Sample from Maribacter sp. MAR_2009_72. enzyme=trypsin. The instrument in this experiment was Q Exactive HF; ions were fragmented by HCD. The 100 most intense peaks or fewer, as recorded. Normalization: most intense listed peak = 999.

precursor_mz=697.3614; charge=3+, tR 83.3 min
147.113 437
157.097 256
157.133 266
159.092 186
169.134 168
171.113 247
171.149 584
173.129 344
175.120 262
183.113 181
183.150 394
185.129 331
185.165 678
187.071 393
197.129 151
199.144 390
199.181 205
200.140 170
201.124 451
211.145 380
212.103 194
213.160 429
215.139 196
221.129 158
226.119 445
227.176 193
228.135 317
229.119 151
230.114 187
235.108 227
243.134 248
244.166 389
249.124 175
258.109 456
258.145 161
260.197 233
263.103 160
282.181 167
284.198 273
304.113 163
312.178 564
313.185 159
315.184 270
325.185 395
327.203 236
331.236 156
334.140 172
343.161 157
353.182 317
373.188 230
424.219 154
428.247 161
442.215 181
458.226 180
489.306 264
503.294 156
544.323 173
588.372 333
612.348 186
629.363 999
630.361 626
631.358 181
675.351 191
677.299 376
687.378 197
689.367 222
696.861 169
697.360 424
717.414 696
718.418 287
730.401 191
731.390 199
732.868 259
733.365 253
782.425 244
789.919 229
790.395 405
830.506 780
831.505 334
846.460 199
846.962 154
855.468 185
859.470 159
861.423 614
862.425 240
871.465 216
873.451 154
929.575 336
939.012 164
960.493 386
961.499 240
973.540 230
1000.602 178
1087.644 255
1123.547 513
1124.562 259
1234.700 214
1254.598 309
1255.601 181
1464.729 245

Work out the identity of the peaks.
y1 175.120
b2 187.071
a3 230.114
b3 258.109
internal-IAP 282.181
internal-VAL 284.198
y2 312.178
internal-GAIA 313.185
b4-H2O 353.182
b5-H2O 424.219
y11-H2O²⁺ 675.351
y5 677.299
parent³⁺ 697.360
y12²⁺ 732.868
y12²⁺ isotope 733.365
y6 790.395
y7 861.423
y7 isotope 862.425
y8 960.493
y8 isotope 961.499
y9 1123.547
y10 1254.598
y10 isotope 1255.601
y12 1464.729

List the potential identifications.
EGAIAIAPIMYVALSYDHR
Confidence: 99%
Apparently also in the isolation window: VVAGVGFPQFSAVLEVSAAIK (3+, m/z 697.06): y1 147.113, b2 199.144, y2 260.197, b4 327.203, y3 331.236, y5 489.306, y6 588.372, b7 630.361, y7 717.414, y8 830.506, b9 855.468, y10 1000.602, y11 1087.644, y12 1234.700